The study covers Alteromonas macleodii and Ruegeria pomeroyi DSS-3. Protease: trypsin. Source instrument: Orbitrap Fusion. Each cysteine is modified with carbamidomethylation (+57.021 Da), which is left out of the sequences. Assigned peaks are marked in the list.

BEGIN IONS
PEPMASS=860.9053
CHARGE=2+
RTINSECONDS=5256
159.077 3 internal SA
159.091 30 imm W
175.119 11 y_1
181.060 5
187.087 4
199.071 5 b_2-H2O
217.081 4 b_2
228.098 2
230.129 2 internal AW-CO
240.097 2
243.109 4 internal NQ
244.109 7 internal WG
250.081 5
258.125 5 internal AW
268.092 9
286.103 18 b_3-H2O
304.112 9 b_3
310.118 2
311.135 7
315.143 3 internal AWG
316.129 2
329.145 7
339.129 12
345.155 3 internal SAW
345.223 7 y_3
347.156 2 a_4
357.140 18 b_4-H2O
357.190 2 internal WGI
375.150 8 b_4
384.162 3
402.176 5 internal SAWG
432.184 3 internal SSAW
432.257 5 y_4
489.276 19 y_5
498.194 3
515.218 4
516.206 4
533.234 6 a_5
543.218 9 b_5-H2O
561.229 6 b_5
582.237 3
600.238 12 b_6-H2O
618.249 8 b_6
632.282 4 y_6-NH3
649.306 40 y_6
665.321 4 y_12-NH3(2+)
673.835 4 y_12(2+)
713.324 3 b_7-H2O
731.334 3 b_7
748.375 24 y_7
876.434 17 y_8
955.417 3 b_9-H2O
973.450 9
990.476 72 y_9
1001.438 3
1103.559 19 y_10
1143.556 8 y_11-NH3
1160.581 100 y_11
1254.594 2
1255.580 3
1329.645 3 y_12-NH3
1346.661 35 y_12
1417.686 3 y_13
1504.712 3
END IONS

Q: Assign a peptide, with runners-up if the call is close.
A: ESSAWGINQVCGSGLR
Match confidence: very high
Runners-up: n/a